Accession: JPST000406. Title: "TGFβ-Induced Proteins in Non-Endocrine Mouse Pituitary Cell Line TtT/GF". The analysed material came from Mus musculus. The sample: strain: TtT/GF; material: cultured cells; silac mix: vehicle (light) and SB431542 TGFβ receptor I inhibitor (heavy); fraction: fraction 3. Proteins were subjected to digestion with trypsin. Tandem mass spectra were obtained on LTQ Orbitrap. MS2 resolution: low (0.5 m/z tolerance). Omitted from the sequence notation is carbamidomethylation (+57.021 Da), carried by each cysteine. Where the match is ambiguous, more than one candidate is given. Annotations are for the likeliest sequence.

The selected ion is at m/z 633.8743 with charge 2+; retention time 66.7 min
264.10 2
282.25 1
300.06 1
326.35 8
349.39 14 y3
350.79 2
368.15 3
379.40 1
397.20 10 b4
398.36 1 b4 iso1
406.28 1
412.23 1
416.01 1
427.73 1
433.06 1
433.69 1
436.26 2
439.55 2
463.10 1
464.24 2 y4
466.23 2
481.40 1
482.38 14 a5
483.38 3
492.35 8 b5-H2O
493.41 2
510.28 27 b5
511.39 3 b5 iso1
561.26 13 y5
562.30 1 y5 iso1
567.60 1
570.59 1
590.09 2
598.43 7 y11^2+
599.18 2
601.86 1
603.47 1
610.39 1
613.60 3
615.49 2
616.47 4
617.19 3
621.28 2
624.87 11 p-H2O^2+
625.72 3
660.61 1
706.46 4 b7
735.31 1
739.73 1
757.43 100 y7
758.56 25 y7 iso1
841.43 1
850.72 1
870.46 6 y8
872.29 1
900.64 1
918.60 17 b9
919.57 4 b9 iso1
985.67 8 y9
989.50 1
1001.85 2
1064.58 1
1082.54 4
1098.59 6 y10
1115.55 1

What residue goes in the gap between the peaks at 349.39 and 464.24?
The spacing comes out at 114.85. That corresponds to aspartate (D), residue mass 115.03.

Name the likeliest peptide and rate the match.
APLDIPVPDPVK[Label:13C(6)]
Match confidence: 0.99

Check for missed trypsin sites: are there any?
It has none.